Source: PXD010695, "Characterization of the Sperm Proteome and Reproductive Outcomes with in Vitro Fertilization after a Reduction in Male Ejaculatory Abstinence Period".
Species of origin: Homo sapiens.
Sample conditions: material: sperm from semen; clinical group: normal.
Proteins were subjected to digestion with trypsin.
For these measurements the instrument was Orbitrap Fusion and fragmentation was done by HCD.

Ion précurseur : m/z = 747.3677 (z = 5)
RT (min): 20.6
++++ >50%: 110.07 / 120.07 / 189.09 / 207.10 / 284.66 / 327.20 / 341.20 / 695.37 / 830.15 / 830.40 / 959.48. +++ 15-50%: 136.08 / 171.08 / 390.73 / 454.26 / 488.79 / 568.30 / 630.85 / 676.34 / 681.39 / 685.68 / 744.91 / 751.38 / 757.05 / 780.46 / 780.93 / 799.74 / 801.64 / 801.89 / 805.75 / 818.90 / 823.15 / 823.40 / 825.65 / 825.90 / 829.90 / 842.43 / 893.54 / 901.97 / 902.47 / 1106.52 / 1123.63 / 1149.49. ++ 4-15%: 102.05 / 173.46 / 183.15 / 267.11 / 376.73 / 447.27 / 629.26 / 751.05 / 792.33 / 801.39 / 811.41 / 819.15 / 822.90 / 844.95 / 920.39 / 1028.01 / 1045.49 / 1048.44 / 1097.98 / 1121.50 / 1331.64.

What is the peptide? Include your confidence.
1. (+229.16)-SHNIVITEHEVAQDDHLTQQYNEDRNPIST, 0.99

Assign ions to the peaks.
102.05 y1-18
110.07 Imm-H
120.07 y1
136.08 Imm-Y
189.09 y2-18
207.10 y2
267.11 internal-EH
284.66 b3^2
327.20 internal-NIV
341.20 b4^2
390.73 b5^2
447.27 b6^2
454.26 b2
488.79 b7-18^2
568.30 b3
630.85 b9^2
681.39 b4
685.68 b16^3
695.37 b10^2
744.91 b11^2
757.05 b18^3
780.46 b5
799.74 b19^3
842.43 b20^3
893.54 b6
901.97 b14^2
902.47 b14^2 13C
959.48 b15^2
1028.01 b16^2
1045.49 y9
1123.63 b8